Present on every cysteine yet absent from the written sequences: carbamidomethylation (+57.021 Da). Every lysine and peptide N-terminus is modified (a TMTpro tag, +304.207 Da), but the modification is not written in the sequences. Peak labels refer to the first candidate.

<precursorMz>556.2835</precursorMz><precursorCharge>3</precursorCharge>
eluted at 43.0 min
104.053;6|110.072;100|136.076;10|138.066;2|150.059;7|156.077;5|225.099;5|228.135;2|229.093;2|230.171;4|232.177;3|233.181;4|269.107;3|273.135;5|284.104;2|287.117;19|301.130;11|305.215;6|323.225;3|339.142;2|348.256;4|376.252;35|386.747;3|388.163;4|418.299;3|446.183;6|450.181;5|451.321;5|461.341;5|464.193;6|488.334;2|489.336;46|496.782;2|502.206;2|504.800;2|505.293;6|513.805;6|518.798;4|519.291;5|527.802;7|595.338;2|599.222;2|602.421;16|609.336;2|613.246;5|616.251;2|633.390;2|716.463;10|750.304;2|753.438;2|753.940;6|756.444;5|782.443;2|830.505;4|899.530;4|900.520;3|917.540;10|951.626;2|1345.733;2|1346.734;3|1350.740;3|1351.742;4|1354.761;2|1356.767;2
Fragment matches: 150.059 -> y1 +M; 287.117 -> y2 +H; 450.181 -> y3 +Y; 613.246 -> y4 +Y; 750.304 -> y5 +H; 376.252 -> b1 +A; 489.336 -> b2 +L; 602.421 -> b3 +L; 716.463 -> b4 +N; 830.505 -> b5 +N; 917.540 -> b6 +S; 527.802 -> b7²⁺ +H; 609.336 -> b8²⁺ +Y; 269.107 -> y2-H2O; 899.530 -> b6-H2O; 900.520 -> b6-NH3; 518.798 -> b7-H2O²⁺; 519.291 -> b7-NH3²⁺; 348.256 -> a1; 461.341 -> a2; 225.099 -> internal SH; 228.135 -> internal LN; 229.093 -> internal NN; 273.135 -> internal HY-CO; 301.130 -> internal HY; 339.142 -> internal NSH; 388.163 -> internal SHY; 464.193 -> internal HYY; 502.206 -> internal NSHY; 104.053 -> Imm-M; 110.072 -> Imm-H; 136.076 -> Imm-Y; 305.215 -> whole tag
Hits:
- ALLNNSHYYHM: 99%
Calculated monoisotopic mass: 1665.8258 Da; Precursor mass error: +1.7 ppm; Intensity explained: 78%; Cleavages seen: 10 of 10; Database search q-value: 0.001; From protein: Dihydrolipoyl dehydrogenase, mitochondrial (DLD, P09622); Termini: one end was not made by the enzyme; Order not shown by the fragments: none

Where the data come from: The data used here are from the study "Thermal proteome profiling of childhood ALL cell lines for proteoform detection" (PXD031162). In terms of species, the sample is from Homo sapiens. Conditions of this sample: material: cells; health: childhood B cell precursor acute lymphoblastic leukemia; extract: soluble protein after heat treatment; fraction: 55. Digestion: trypsin. Spectra were recorded on Q Exactive HF using HCD fragmentation.